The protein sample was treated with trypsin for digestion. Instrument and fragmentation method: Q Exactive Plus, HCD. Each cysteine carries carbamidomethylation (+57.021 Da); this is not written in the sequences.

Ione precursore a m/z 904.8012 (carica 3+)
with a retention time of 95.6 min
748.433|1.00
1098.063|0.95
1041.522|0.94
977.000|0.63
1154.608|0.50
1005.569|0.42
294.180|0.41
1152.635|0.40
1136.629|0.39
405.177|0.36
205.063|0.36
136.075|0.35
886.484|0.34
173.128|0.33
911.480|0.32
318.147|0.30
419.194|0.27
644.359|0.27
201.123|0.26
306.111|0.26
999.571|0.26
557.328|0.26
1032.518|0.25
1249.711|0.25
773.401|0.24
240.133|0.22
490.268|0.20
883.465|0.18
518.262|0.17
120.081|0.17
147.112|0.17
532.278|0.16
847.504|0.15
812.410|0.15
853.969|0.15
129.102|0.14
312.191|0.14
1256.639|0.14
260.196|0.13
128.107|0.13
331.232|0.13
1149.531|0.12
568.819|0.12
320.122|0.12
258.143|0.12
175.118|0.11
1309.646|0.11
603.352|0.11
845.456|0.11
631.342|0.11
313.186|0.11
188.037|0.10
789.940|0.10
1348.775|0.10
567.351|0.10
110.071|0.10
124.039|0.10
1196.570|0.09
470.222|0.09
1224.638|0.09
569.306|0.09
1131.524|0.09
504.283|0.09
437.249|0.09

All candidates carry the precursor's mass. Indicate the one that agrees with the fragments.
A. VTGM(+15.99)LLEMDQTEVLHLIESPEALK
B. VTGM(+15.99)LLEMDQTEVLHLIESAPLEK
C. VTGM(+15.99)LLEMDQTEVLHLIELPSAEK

VTGM(+15.99)LLEMDQTEVLHLIESPEALK, candidate A. b and y ions with a match: 25 for A, 23 for B and 22 for C.

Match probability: 99%
Fragment annotation: 1098.06 y19(2+) | 1041.52 y18(2+) | 977.00 y17(2+) | 1154.61 y20(2+) | 1136.63 y10 | 405.18 b4 | 205.06 GM(+15.99) internal | 886.48 y8 | 173.13 a2 | 911.48 y16(2+) | 318.15 GM(+15.99)L internal | 419.19 TGM(+15.99)L internal | 644.36 y6 | 201.12 b2 | 306.11 TGM(+15.99) internal | 999.57 y9 | 557.33 y5 | 1032.52 y18-18(2+) | 1249.71 y11 | 773.40 y7 | 240.13 b3-18 | 490.27 a5 | 883.47 p-64(3+) | 518.26 b5 | 147.11 y1 | 853.97 y15(2+) | 129.10 y1-18 | 1256.64 y22(2+) | 260.20 y2 | 331.23 y3 | 568.82 y10(2+) | 258.14 b3 | 603.35 a6 | 845.46 y15-17(2+) | 631.34 b6 | 789.94 y14(2+) | 1348.78 y12 | 567.35 b6-64 | 110.07 imm(H) | 1224.64 y22-64(2+)